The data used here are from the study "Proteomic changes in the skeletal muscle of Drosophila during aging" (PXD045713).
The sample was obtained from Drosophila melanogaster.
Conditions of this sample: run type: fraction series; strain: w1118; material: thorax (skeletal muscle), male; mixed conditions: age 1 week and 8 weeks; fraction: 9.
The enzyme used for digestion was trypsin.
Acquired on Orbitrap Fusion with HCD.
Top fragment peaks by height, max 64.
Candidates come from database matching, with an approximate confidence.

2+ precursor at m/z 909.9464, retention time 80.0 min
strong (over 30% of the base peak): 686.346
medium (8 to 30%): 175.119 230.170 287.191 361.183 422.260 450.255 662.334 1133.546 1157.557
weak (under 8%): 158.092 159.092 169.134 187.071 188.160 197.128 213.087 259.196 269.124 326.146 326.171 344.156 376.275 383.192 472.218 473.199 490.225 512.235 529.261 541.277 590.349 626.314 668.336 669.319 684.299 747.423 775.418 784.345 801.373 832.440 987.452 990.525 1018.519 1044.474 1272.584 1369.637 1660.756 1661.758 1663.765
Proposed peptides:
- [TMT6plex]-GYPDLGWDPVEGER: 99%
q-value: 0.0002
Source protein: Ryanodine receptor (RyR, Q24498)
Residues: 2405-2418
Order not fixed by the main ion series: P9-V10, G12-E13
Peak labels: 158.092 y1-NH3, 159.092 immonium W, 169.134 PV-CO internal, 175.119 y1, 187.071 EG internal, 197.128 PV internal, 213.087 PD internal, 230.170 intact tag, 259.196 a1, 287.191 b1, 326.171 PDL internal, 344.156 y3-NH3, 361.183 y3, 383.192 PDLG internal, 422.260 a2, 450.255 b2, 472.218 y4-H2O, 473.199 y4-NH3, 490.225 y4, 512.235 PVEGE internal, 662.334 b4, 668.336 y6-H2O, 669.319 y6-NH3, 684.299 PDLGWD internal, 686.346 y6, 747.423 a5, 775.418 b5, 784.345 y7-NH3, 801.373 y7, 832.440 b6, 987.452 y8, 990.525 a7, 1018.519 b7, 1044.474 y9, 1133.546 b8, 1157.557 y10, 1272.584 y11, 1369.637 y12